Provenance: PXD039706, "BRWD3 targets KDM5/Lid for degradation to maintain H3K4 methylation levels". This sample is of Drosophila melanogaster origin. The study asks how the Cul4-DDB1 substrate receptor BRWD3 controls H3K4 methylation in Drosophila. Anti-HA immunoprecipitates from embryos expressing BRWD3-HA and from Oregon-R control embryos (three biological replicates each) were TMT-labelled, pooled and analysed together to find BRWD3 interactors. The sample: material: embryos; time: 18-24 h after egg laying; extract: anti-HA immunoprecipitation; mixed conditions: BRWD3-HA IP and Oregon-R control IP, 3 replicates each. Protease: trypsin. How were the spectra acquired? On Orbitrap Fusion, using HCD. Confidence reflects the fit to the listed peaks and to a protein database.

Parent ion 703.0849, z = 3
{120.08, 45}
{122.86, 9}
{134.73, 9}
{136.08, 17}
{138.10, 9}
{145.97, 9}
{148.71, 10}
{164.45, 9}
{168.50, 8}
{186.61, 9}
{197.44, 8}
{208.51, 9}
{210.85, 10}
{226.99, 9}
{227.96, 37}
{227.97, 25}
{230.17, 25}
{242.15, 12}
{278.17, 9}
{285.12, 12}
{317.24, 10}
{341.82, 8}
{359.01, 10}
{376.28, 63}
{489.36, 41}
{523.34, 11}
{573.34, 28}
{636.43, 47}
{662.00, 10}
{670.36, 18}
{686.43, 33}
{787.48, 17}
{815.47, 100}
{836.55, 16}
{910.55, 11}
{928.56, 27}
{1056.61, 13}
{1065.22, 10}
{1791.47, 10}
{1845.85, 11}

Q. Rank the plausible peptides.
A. (+229.16)-LTELELQSQSLFLK(+229.16) [secure, 99%]

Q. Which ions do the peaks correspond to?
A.
815.47: b5
376.28: y1
636.43: y3
120.08: imm F
489.36: y2
686.43: b4
573.34: b3
928.56: b6
230.17: whole tag
787.48: a5
836.55: y5
1056.61: b7
242.15: internal LQ
910.55: b6-H2O

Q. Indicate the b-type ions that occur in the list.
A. b3, b4, b5, b6 and b7.